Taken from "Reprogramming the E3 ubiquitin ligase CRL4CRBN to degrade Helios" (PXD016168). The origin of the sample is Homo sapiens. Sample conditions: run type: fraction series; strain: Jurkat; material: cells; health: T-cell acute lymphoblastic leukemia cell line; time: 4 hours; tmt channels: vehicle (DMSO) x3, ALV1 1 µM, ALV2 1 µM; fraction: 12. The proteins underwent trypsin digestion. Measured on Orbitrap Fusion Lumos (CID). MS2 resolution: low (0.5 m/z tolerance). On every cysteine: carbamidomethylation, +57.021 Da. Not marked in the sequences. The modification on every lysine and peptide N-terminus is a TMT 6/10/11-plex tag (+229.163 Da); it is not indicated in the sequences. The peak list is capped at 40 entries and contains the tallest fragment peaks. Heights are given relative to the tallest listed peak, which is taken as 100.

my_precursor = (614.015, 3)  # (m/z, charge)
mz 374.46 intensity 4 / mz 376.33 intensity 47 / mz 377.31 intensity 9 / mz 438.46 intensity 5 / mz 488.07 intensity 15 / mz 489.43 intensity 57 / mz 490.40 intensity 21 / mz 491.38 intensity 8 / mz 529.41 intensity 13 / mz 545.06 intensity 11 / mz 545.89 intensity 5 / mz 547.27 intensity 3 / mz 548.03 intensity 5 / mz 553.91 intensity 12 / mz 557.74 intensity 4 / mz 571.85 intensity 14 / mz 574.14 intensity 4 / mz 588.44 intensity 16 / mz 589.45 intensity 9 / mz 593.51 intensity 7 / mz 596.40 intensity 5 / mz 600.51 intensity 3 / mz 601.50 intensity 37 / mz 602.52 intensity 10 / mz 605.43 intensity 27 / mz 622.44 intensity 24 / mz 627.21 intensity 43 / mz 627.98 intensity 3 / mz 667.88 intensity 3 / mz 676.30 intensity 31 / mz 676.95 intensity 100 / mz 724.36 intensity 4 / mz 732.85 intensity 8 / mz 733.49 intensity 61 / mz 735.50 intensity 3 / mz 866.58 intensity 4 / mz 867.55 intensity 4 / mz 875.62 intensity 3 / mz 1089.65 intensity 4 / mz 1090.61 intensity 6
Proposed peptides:
- MSVAEQVDYVIK	99%
Formula: C77[13C]8H140N16[15N]2O24S
Calculated monoisotopic mass: 1839.0218 Da
Bond coverage: 6 of 11
Neutral mass: 1839.023 Da
Peak identities: y1 376.33 | y2 489.43 | y3 588.44 | y5 866.58 | b6 875.62 | b6²⁺ 438.46 | b7²⁺ 488.07 | b8 1089.65 | b9²⁺ 627.21 | b10²⁺ 676.30 | b11²⁺ 732.85 | b3-H2O 529.41 | b4-H2O 600.51 | y1 isotope 377.31 | y2 isotope 490.40